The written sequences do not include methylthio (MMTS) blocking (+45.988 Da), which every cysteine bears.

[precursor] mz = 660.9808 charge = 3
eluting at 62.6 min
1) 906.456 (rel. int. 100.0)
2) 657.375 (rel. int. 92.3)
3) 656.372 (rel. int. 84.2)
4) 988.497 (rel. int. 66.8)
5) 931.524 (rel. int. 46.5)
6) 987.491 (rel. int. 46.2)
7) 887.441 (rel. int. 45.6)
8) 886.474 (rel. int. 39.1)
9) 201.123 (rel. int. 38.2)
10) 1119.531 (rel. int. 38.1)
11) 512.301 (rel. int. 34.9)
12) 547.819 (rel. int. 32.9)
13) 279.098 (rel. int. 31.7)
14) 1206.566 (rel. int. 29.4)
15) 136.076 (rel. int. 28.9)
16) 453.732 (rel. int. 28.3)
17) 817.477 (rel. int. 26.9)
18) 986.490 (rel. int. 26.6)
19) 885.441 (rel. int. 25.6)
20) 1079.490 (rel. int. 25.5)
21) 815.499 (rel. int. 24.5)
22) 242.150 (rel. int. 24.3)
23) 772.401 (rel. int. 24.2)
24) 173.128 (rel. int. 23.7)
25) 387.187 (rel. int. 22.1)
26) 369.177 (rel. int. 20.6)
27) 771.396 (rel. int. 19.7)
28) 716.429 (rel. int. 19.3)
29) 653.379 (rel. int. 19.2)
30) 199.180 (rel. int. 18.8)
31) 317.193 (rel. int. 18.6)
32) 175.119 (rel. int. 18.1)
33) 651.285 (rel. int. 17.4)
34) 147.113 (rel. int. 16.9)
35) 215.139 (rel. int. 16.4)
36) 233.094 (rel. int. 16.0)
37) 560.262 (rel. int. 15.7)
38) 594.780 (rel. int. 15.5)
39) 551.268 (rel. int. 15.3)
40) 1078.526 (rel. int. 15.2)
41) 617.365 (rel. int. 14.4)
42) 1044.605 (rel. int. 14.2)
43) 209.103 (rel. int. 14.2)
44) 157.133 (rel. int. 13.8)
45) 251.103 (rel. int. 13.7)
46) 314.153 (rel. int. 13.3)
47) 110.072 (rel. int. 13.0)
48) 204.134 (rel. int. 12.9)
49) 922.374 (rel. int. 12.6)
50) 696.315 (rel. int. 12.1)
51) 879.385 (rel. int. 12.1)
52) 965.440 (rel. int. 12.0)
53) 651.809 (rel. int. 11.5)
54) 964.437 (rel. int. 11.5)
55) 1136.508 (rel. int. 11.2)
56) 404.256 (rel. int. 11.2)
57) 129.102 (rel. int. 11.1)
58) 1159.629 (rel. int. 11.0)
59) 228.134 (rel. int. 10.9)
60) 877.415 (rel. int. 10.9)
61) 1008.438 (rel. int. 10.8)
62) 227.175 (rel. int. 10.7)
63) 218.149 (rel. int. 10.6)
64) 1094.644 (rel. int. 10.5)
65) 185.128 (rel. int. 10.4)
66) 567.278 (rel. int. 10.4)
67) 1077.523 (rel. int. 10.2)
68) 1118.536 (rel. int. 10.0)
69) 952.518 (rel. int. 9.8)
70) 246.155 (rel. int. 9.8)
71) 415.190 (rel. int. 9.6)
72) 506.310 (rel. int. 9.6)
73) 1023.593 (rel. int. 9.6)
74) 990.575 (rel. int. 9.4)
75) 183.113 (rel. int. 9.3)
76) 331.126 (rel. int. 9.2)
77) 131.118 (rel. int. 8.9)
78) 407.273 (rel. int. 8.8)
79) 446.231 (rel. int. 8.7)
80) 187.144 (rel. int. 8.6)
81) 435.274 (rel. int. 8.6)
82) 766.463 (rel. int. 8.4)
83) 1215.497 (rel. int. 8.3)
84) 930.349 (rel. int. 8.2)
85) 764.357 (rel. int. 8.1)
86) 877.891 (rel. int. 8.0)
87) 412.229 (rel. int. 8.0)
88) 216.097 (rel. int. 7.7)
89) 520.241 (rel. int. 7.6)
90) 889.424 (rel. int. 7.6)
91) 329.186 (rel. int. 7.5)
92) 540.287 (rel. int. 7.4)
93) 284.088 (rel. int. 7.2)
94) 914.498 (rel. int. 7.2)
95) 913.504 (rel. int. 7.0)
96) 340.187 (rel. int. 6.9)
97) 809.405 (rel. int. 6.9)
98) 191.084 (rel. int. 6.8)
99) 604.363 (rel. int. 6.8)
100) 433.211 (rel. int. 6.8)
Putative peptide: GAVTGHEECVDALLQHGAK
Confidence: good, 90%
Also possible: none found
Intensity explained: 10%
Bond coverage: 10 of 18
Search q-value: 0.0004
Residues whose order the peaks leave open: G1-V3, G5-C9, D11-A12, H16-G17
Explained peaks:
y2-NH3 201.123
y6 653.379
y1 147.113
imm H 110.072
y1-H2O 129.102
b3 228.134
y16++ 877.415
y2 218.149
y9 952.518
y7 766.463
b12 1215.497
b9 930.349
y4 412.229
b4 329.186
y5 540.287
Probably mixed in: YDINTVNVTVGK [z=2] - y2 204.134, b2 279.098, y6 617.365, y7 716.429, y8 817.477, y9 931.524, y10 1044.605, y11 1159.629

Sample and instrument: Species: Rattus norvegicus. The sample: strain: BXH6 recombinant inbred; material: liver; genotype: Tuft1 nonsense mutant. Proteolytic enzyme: trypsin. Spectra were acquired by HCD fragmentation; the instrument was Orbitrap Exploris 480.